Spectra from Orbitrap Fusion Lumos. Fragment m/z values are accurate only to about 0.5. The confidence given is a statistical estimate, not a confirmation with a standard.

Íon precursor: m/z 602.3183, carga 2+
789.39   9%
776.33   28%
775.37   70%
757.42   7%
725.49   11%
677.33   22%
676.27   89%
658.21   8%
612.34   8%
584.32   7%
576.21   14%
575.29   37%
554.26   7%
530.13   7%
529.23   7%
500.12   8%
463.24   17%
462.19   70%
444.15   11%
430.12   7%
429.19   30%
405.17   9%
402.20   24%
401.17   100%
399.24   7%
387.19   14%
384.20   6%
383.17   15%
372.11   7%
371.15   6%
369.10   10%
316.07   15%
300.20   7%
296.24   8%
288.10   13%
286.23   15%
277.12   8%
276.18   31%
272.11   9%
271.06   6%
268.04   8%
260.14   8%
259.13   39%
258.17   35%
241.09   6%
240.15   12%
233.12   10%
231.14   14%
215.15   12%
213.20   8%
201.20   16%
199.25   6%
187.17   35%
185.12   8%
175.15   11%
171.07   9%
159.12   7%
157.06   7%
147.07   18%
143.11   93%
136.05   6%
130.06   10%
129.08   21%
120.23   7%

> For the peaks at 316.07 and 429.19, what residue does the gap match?
The distance between the peaks is 113.12, which fits the residue mass of leucine or isoleucine (L/I), 113.08.

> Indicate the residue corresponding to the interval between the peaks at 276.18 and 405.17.
The spacing of 128.99 matches glutamate (E), whose residue mass is 129.04.

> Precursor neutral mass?
1202.622 Da, found by subtracting 1.00728 from the m/z and multiplying the difference by 2.

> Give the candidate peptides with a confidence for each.
[Ammonia-loss]-QFGIVTIGEEK [0.99]

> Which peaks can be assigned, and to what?
y1 = 147.07, y2 = 276.18, y3 = 405.17, y4 = 462.19, y5 = 575.29, y6 = 676.27, y7 = 775.37, b2 = 259.13, b3 = 316.07, b4 = 429.19, y1-18 = 129.08, y3-18 = 387.19, y4-18 = 444.15, y7-18 = 757.42, b6-17 = 612.34, a2 = 231.14, a3 = 288.10, a4 = 401.17, b4 iso1 = 430.12, y4 iso1 = 463.24, y5 iso1 = 576.21, y6 iso1 = 677.33, y7 iso1 = 776.33